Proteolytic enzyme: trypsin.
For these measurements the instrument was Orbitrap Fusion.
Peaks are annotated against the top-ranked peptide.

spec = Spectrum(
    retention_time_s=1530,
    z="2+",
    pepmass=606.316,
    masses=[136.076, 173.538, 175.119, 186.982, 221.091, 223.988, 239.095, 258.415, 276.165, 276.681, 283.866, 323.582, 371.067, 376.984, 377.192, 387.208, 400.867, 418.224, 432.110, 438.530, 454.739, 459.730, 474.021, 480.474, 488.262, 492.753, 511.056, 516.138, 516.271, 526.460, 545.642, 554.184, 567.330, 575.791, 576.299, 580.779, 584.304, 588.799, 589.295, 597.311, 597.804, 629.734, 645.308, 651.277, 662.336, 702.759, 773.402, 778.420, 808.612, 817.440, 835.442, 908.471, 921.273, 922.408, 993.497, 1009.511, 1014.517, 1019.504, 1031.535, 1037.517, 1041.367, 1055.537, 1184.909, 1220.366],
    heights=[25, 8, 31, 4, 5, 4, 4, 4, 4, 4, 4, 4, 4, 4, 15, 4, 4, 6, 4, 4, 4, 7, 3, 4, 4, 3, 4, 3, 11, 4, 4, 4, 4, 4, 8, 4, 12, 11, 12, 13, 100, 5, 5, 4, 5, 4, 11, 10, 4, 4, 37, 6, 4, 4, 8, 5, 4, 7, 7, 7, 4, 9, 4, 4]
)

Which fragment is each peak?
[(175.119, "y1"), (276.165, "y2"), (567.330, "y4"), (778.420, "y6"), (835.442, "y7"), (418.224, "y7++"), (221.091, "b2"), (377.192, "b3"), (645.308, "b6"), (773.402, "b7"), (387.208, "b7++"), (1037.517, "b9"), (1031.535, "y9-NH3"), (516.271, "y9-NH3++"), (459.730, "b8-H2O++"), (1019.504, "b9-H2O"), (597.311, "p-H2O++"), (597.804, "p-NH3++"), (136.076, "imm(Y)")]

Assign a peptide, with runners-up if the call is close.
YGRGPNKYTR (0.99)

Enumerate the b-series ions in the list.
b2, b3, b6, b7 and b9.

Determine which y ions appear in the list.
y1, y2, y4, y6 and y7.